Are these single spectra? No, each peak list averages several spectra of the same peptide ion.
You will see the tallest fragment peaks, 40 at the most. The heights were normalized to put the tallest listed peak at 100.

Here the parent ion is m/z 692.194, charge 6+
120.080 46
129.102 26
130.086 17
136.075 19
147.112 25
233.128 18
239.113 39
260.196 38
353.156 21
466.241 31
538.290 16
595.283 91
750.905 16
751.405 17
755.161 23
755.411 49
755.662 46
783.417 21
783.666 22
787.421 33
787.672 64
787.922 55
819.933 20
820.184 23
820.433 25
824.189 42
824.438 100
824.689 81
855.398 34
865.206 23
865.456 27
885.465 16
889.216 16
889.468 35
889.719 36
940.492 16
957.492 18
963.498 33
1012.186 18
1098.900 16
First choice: THNLEPYFESFINNLRRRVDQLKSDQSRLDSELK 60%
Labelled peaks:
120.080 46 imm F
129.102 26 y1-H2O
130.086 17 y1-NH3
136.075 19 imm Y
147.112 25 y1
233.128 18 unknown
239.113 39 b2
260.196 38 y2
353.156 21 b3
466.241 31 b4
538.290 16 y9^2
595.283 91 b5
750.905 16 y13-H2O^2
751.405 17 y13-H2O^2 iso1
755.161 23 unknown
755.411 49 unknown
755.662 46 unknown
783.417 21 unknown
783.666 22 unknown
787.421 33 unknown
787.672 64 unknown
787.922 55 unknown
819.933 20 unknown
820.184 23 unknown
820.433 25 unknown
824.189 42 unknown
824.438 100 unknown
824.689 81 unknown
855.398 34 b7
865.206 23 unknown
865.456 27 unknown
885.465 16 unknown
889.216 16 unknown
889.468 35 unknown
889.719 36 unknown
940.492 16 unknown
957.492 18 unknown
963.498 33 unknown
1012.186 18 unknown
1098.900 16 unknown

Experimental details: Sample species: Homo sapiens. Fragmentation type: HCD.